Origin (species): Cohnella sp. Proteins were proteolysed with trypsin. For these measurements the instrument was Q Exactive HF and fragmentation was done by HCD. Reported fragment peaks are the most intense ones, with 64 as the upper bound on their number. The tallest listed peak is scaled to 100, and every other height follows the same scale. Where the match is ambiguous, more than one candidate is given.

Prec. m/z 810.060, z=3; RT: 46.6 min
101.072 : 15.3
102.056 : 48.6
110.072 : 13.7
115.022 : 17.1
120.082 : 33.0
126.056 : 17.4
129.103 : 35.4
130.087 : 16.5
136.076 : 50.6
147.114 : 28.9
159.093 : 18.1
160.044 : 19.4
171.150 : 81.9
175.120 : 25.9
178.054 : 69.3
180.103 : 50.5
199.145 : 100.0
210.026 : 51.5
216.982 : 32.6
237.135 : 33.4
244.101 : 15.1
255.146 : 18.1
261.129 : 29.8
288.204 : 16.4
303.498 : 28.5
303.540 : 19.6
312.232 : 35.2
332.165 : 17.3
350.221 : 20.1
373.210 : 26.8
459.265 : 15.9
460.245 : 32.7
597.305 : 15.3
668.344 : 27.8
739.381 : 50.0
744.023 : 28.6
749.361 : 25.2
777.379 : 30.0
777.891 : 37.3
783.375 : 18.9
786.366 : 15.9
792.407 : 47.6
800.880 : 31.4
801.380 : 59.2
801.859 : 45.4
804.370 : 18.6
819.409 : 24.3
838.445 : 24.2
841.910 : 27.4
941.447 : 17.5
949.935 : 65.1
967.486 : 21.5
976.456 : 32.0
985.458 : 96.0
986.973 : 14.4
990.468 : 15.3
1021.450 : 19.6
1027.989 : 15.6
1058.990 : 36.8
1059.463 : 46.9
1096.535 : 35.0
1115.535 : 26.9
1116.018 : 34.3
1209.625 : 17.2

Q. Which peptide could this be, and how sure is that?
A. VVLM(ox)ASEEGGTEIEEVAAHSPEK
Match probability: 0.99
Other contenders: n/a

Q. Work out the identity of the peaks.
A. 199.145 b2, 985.458 y19(2+), 171.150 a2, 949.935 y18(2+), 739.381 y7, 102.056 imm E, 1058.990 y20(2+), 129.103 y1-H2O, 312.232 b3, 1096.535 y10, 460.245 y4, 976.456 y19-H2O(2+), 777.379 y15(2+), 261.129 internal LM(ox), 147.114 y1, 668.344 y6, 841.910 y16(2+), 1115.535 y21(2+), 373.210 y3, 838.445 y8, 967.486 y9, 941.447 y18-NH3(2+), 332.165 internal LM(ox)A, 1209.625 y11, 130.087 y1-NH3, 459.265 b4, 597.305 y5, 110.072 imm H

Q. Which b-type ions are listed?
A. b2, b3 and b4.

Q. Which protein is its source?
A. Succinate--CoA ligase [ADP-forming] subunit beta (sucC, A0ABT6THP0, Cohnella hashimotonis), residues 121 to 143.

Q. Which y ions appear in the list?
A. y1, y3, y4, y5, y6, y7, y8, y9, y10, y11, y15, y16, y18, y19, y20 and y21.

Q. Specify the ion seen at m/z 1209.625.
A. The signal at m/z 1209.625 corresponds to y11, namely the last 11 residues (IEEVAAHSPEK), charge 1+.